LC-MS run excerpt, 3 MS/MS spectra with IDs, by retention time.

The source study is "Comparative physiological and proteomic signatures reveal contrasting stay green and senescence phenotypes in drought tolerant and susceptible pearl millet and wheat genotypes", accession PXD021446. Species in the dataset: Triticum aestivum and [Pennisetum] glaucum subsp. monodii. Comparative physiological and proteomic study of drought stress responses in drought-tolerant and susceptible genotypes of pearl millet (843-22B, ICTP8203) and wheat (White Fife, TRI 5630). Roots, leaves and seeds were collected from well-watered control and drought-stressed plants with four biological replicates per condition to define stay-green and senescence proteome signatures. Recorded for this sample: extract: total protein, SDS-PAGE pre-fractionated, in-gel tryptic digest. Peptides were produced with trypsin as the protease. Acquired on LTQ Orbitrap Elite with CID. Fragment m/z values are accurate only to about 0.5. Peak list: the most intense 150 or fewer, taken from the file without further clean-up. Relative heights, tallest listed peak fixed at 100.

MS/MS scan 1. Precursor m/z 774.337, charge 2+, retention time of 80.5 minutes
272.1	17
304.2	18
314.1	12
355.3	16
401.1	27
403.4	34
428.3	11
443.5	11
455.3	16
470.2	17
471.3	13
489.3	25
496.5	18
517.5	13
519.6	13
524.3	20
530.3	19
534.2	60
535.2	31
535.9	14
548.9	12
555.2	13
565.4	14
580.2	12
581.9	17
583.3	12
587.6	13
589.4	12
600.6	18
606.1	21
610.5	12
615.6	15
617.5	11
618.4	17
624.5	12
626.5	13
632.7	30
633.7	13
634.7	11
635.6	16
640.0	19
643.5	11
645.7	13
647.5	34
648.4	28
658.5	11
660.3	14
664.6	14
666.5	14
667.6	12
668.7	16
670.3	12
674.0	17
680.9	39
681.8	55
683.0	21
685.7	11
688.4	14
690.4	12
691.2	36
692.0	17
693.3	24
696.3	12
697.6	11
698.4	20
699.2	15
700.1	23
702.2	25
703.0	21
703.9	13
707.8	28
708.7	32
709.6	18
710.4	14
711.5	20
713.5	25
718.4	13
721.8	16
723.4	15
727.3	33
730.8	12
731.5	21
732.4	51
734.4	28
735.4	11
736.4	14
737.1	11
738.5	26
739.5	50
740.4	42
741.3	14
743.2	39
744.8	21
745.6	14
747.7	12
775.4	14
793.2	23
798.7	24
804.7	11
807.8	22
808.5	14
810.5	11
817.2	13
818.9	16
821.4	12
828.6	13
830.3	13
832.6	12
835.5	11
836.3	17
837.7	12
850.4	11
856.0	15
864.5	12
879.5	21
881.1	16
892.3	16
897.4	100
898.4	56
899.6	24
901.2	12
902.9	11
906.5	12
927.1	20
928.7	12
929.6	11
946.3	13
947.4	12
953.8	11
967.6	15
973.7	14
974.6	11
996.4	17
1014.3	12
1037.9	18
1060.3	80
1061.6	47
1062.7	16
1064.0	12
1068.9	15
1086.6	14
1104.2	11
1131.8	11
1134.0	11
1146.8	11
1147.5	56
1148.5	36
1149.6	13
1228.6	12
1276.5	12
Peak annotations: 304.2: y2; 403.4: y3; 534.2: y4; 897.4: y7; 1060.3: y8; 1147.5: y9; 1276.5: y10; 272.1: b3; 401.1: b4; 1014.3: b9; 470.2: b5-H2O; 996.4: b9-H2O; 898.4: y7 isotope; 1148.5: y9 isotope
Leading candidate: VGDESYESFMVER
Est. probability: 0.98
Runners-up: nothing close
Molecular formula: C66H98N16O25S; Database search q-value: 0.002; Neutral mass: 1546.659 Da

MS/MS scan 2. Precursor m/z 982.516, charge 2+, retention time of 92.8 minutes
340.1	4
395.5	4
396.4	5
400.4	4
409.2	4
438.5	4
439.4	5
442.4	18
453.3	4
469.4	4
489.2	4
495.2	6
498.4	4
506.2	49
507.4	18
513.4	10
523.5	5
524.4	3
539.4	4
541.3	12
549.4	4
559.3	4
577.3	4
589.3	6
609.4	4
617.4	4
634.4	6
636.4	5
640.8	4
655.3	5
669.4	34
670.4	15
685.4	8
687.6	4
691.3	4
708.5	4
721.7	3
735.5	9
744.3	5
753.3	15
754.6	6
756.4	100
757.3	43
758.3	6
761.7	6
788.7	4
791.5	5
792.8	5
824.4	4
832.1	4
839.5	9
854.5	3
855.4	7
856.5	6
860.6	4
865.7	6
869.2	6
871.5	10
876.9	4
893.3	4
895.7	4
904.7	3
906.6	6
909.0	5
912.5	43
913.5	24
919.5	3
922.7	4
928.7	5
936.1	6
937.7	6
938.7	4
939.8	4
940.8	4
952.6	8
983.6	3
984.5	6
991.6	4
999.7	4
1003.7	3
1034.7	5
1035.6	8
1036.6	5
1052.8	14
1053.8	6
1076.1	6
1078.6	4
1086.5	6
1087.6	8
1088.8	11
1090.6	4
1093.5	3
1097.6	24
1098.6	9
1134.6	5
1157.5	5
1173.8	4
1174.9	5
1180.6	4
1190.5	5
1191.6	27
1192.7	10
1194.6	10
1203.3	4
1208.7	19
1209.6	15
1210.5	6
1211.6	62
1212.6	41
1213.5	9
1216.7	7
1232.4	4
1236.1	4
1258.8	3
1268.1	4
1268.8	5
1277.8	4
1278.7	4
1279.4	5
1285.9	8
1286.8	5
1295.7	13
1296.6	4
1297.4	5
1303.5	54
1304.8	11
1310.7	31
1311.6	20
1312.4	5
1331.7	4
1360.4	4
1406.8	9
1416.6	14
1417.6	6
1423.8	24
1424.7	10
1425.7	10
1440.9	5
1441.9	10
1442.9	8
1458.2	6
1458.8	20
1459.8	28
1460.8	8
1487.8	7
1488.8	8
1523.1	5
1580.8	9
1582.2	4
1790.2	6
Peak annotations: 409.2: y3; 506.2: y4; 669.4: y5; 756.4: y6; 855.4: y7; 912.5: y8; 1097.6: y10; 1211.6: y11; 1310.7: y12; 1423.8: y13; 442.4: b5; 541.3: b6; 753.3: b8; 1208.7: b13; 1295.7: b14; 1458.8: b15; 1194.6: y11-NH3; 1406.8: y13-NH3; 636.4: b7-H2O; 735.5: b8-H2O; 1034.7: b11-H2O; 1035.6: b11-NH3; 1191.6: b13-NH3; 1277.8: b14-H2O; 513.4: a6; 839.5: a9; 670.4: y5 isotope; 757.3: y6 isotope; 913.5: y8 isotope; 1036.6: b11-NH3 isotope; 1098.6: y10 isotope; 1192.7: b13-NH3 isotope; 1209.6: b13 isotope; 1212.6: y11 isotope; 1296.6: b14 isotope; 1311.6: y12 isotope; 1424.7: y13 isotope
Leading candidate: GLDVGVLVNNAGVSYPYAR
Est. probability: 0.99
Runners-up: nothing close
Molecular formula: C88H138N24O27; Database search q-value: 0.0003; Neutral mass: 1963.017 Da

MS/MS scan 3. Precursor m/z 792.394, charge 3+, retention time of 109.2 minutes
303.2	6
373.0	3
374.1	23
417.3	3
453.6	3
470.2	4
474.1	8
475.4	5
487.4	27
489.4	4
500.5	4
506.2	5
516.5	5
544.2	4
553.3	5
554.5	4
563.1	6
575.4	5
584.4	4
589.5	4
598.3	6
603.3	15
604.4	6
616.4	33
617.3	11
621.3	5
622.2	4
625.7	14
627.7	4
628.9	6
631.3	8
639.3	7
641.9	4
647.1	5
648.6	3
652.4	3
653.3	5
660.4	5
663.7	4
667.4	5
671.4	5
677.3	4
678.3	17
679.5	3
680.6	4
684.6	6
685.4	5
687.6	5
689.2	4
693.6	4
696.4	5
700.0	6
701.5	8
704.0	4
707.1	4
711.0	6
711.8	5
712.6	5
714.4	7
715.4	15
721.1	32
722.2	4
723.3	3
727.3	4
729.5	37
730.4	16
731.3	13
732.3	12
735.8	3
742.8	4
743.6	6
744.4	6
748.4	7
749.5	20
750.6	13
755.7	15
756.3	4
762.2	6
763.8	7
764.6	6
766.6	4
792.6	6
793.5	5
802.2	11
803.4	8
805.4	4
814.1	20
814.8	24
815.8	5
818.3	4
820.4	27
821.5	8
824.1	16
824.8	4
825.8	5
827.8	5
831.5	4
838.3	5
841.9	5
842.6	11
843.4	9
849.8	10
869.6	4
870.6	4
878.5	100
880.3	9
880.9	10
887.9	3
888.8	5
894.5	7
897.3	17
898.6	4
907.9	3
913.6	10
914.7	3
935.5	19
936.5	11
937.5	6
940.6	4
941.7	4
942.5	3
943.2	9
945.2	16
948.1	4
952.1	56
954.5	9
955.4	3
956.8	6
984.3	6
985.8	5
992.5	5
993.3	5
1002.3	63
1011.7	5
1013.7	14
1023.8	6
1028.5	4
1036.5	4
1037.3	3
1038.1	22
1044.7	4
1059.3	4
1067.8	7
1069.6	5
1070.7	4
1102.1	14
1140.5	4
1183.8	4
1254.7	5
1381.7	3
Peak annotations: 303.2: y2; 487.4: y4; 616.4: y5; 729.5: y6; 842.6: y7; 913.6: y8; 721.1: y14++; 814.1: y16++; 849.8: y17++; 1002.3: y20++; 621.3: b5; 678.3: b6; 749.5: b7; 820.4: b8; 935.5: b9; 824.1: b17++; 880.9: b18++; 945.2: b19++; 603.3: b5-H2O; 604.4: b5-H2O isotope; 679.5: b6 isotope; 730.4: y6 isotope; 821.5: b8 isotope; 914.7: y8 isotope; 936.5: b9 isotope
Leading candidate: DAWTFGAADPNSGTAALLELAQR
Est. probability: 0.99
Runners-up: nothing close
Molecular formula: C104H159N29O35; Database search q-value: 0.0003; Neutral mass: 2374.160 Da